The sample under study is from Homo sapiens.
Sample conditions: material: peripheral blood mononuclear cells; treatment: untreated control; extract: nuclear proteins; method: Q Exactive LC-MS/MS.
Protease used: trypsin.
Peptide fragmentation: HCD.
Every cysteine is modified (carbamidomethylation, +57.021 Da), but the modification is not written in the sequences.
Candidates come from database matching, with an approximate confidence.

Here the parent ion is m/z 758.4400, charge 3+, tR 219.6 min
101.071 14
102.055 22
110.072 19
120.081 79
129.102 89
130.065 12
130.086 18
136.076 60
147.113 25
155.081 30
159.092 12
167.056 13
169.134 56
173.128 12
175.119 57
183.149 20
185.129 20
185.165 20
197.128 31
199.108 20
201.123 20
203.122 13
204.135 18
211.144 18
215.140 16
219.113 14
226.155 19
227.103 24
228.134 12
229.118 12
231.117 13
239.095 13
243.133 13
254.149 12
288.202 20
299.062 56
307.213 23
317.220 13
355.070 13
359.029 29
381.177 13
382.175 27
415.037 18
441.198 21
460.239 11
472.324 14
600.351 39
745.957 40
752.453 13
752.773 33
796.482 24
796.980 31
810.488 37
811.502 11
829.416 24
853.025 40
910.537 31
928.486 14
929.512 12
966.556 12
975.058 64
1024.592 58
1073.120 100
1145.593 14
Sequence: KPVEDITPPRLEALLELALR 0.90
Elemental formula: C103H177N27O30 | Theoretical neutral mass: 2272.3155 Da | Explained intensity: 35% | Cleavages seen: 10 of 19 | Protein match: Gamma-tubulin complex component 2 (TUBGCP2, Q9BSJ2) | Protein positions: 541-560 | Taxon: Homo sapiens | Observed mass: 2272.298 Da | Order not fixed by the main ion series: P8-E16, L17-A18
Explained peaks:
1073.120 y19^2+
975.058 y17^2+
1024.592 y18^2+
175.119 y1
853.025 y15^2+
745.957 y13^2+
752.773 parent-NH3^3+
796.980 y14^2+ 13C
910.537 y16^2+
796.482 y14^2+
307.213 b3-H2O
102.055 imm E
441.198 internal PVED
288.202 y2
226.155 b2
472.324 y4